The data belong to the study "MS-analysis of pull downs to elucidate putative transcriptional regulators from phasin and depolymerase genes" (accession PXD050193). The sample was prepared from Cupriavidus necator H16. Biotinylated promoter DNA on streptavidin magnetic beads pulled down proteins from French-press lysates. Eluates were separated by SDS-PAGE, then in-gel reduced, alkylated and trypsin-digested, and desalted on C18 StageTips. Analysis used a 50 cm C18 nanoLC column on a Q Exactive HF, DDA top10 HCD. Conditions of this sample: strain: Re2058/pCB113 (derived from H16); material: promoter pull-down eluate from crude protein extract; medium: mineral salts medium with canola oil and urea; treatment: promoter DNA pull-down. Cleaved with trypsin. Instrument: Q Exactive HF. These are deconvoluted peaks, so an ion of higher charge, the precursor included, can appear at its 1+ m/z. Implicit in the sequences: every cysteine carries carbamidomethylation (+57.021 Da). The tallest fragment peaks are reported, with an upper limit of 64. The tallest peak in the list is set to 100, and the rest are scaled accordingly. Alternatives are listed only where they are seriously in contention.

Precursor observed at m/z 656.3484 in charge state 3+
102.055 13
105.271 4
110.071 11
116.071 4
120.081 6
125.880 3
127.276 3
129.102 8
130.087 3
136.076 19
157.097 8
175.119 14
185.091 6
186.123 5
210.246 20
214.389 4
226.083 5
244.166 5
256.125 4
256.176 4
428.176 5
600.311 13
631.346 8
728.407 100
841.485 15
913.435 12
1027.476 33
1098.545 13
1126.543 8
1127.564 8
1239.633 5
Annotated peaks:
175.119 y1 +R
631.346 y6
728.407 y7 +P
841.485 y8 +L
256.176 b2 +VR
600.311 b5 +EQS
913.435 b8 +PSE
1027.476 b9 +N
1126.543 b10 +V
1239.633 b11 +L
120.081 b2-NH3^2+
1098.545 a10
157.097 int SP-CO
185.091 int SP
428.176 int PSEN
102.055 immonium E
Assignment: VREQSPSENVLPSAQGIR
Reliability: fairly confident, 90%
Mods: none
Chemical formula: C82H139N27O29
Precursor mass error: +0.1 ppm
Explained intensity: 71%
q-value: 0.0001
Source protein: Outer membrane protein assembly factor BamC (bamC, Q0KCC5)
Protein positions: 91-108
Taxon: Cupriavidus necator
Residues the ladder does not order: V1-R2, E3-S5, P6-E8, S13-I17